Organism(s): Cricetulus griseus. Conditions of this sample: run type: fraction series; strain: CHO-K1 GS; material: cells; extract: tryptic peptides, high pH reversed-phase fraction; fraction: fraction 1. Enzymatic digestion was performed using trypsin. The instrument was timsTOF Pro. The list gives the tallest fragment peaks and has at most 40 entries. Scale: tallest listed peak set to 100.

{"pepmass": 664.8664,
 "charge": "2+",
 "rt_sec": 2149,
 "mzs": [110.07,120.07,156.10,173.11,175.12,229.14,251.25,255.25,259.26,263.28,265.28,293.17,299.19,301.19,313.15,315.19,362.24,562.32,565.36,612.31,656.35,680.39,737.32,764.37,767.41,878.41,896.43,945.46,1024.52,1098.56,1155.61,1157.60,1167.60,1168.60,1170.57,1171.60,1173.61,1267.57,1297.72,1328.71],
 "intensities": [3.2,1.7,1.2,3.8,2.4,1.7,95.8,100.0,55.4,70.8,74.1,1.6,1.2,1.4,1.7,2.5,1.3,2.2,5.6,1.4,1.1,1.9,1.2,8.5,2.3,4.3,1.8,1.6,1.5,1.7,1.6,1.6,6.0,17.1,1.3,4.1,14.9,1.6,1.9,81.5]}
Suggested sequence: (tmtpro)-GAESDNK(tmtpro), 0.90
Mods: a TMTpro tag on the N-terminus and a TMTpro tag on K7
Calculated monoisotopic mass: 1327.7229 Da
Intensity explained: 5%
Cleavages seen: 5 of 6
Measured neutral mass: 1327.718 Da
Stretches of unproven order: A2-E3
Fragment ions: 764.37 [b5] | 565.36 [y2] | 878.41 [b6] | 767.41 [y4] | 562.32 [b3] | 680.39 [y3] | 362.24 [b1] | 656.35 [p-NH3++]